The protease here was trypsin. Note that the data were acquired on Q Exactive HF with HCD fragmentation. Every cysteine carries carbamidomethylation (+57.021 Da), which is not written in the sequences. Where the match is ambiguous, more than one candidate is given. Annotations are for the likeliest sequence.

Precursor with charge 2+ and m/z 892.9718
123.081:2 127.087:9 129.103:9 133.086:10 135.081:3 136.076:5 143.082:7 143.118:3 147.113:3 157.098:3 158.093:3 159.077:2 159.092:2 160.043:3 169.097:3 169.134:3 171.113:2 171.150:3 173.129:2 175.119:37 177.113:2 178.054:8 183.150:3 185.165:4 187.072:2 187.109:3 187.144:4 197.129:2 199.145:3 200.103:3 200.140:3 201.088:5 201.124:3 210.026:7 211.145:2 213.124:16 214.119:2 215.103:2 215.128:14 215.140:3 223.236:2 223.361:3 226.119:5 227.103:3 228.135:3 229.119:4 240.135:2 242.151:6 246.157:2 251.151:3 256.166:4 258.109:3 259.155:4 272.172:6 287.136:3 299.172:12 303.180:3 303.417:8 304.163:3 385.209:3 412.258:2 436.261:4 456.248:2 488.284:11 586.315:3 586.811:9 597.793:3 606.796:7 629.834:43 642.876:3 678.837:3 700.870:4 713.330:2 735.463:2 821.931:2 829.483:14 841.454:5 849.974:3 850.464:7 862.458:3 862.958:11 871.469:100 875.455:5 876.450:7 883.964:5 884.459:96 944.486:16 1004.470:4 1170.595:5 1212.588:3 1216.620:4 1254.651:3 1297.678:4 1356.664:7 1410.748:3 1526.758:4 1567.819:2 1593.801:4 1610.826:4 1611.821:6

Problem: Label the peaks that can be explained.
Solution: 884.46: precursor-NH3++; 629.83: y11++; 175.12: y1; 944.49: y8; 299.17: b3; 488.28: y4; 143.08: b1; 1356.66: y12-NH3; 1611.82: b15 13C; 242.15: b2; 1170.60: y10-NH3; 883.96: precursor-H2O++; 841.45: b8; 1610.83: b15; 1526.76: y14-NH3; 1593.80: b15-NH3; 385.21: int. VGID; 287.14: y2-NH3; 158.09: y1-NH3; 678.84: y12-NH3++; 1410.75: b13; 304.16: y2; 412.26: b4; 821.93: y15++

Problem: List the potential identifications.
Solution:
- (carb)-VVGIDASRPMVELAER, 90%